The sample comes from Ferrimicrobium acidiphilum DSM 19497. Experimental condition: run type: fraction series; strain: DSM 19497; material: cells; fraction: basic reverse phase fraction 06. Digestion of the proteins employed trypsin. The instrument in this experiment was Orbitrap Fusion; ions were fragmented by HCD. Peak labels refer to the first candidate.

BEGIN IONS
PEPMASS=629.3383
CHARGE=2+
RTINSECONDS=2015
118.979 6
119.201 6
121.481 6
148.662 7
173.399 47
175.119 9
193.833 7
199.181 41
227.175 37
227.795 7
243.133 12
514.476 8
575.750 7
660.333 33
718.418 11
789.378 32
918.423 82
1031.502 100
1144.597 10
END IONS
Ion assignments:
  175.119 y1
  199.181 a2
  227.175 b2
  243.133 int IE
  660.333 y5
  789.378 y6
  918.423 y7
  1031.502 y8
  1144.597 y9
Sequence: LLIEELQEDR
Conf.: secure, 99%
Mods: none
Molecular formula: C54H92N14O20
Monoisotopic mass: 1256.6612 Da
Error: +0.6 ppm
Matched intensity: 76%
Order taken from the database: L6-D9